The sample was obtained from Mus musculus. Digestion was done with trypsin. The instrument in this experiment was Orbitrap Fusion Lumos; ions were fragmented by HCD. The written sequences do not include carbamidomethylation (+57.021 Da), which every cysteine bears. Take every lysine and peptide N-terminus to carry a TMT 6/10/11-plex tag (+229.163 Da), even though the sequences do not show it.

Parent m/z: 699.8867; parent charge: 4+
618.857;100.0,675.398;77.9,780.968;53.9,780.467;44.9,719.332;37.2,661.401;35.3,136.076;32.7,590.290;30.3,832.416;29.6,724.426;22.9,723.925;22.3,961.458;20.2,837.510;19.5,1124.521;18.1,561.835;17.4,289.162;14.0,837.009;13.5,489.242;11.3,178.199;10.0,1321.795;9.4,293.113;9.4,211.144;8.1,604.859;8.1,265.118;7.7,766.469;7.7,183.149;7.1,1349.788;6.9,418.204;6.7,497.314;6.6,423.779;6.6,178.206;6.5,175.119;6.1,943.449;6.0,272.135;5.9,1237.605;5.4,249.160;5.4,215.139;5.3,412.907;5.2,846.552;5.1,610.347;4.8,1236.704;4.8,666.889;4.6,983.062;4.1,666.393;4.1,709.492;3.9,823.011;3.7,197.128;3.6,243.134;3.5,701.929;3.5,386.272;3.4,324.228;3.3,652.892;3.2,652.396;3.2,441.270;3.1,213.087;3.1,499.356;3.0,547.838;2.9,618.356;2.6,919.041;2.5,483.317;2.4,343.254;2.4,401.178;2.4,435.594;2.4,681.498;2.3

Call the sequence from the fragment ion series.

The neutral mass calculated from the precursor m/z 699.8867 and charge 4+ is 2795.518 Da.

We read the y series from the C-terminus, starting from water plus a proton (19.018):
y1 175.119: +156.101 = R
y2 289.162: +114.043 = N
y3 418.204: +129.042 = E
y4 489.242: +71.038 = A
y5 590.290: +101.048 = T
y6 719.332: +129.042 = E
y7 832.416: +113.084 = L/I
y8 961.458: +129.042 = E
y9 1124.521: +163.063 = Y
y10 1237.605: +113.084 = L/I
Mass difference, last y ion to MH+: 1558.92 = a stretch of undetermined residues

The b series goes from the N-terminus, and its starting value is a proton (1.007):
b1 386.272: +385.265 = R with the terminal +229.16
b2 499.356: +113.084 = L/I
b4 709.492: +210.136 = a mass that would fit L/I + P
b5 846.552: +137.060 = H
b? 1236.704: +390.152 = a stretch of undetermined residues
b? 1349.788: +113.084 = L/I

The complement of y 1237.605 lies 210.14 from b 1349.788: a mass that would fit L/I + P

What the steps support is RL<210.136>H<390.152>L<210.14>LYELETAENR; they leave the rest open. Leu and Ile weigh the same, so both are written L.

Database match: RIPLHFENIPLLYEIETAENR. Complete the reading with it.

PL weighs 210.137, for the gap of 210.136.
FEN weighs 390.154, for the gap of 390.152.
PL weighs 210.137, for the gap of 210.14.
The whole peptide comes to 2795.517 Da, against 2795.518 measured.

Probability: 0.99
Ions assigned:
| m/z | ion |
|---|---|
| 618.86 | b8(2+) |
| 675.40 | b9(2+) |
| 780.97 | b11(2+) iso1 |
| 780.47 | b11(2+) |
| 719.33 | y6 |
| 136.08 | imm Y |
| 590.29 | y5 |
| 832.42 | y7 |
| 724.43 | b10(2+) iso1 |
| 723.93 | b10(2+) |
| 961.46 | y8 |
| 837.51 | b12(2+) iso1 |
| 1124.52 | y9 |
| 561.84 | b7(2+) |
| 289.16 | y2 |
| 837.01 | b12(2+) |
| 489.24 | y4 |
| 1321.80 | a9 |
| 293.11 | internal YE |
| 211.14 | internal IP |
| 265.12 | internal YE-CO |
| 183.15 | internal IP-CO |
| 1349.79 | b9 |
| 418.20 | y3 |
| 497.31 | b6(2+) |
| 423.78 | b5(2+) |
| 175.12 | y1 |
| 943.45 | y8-H2O |
| 272.14 | y2-NH3 |
| 1237.61 | y10 |
| 215.14 | internal EI-CO |
| 412.91 | b8(3+) |
| 846.55 | b5 |
| 610.35 | b8-NH3(2+) |
| 1236.70 | b8 |
| 666.89 | b9-NH3(2+) |
| 983.06 | b14(2+) |
| 666.39 | b9-H2O(2+) |
| 709.49 | b4 |
| 243.13 | internal EI |
| 386.27 | b1 |
| 324.23 | internal IPL |
| 499.36 | b2 |
| 401.18 | y3-NH3 |
| 681.50 | a4 |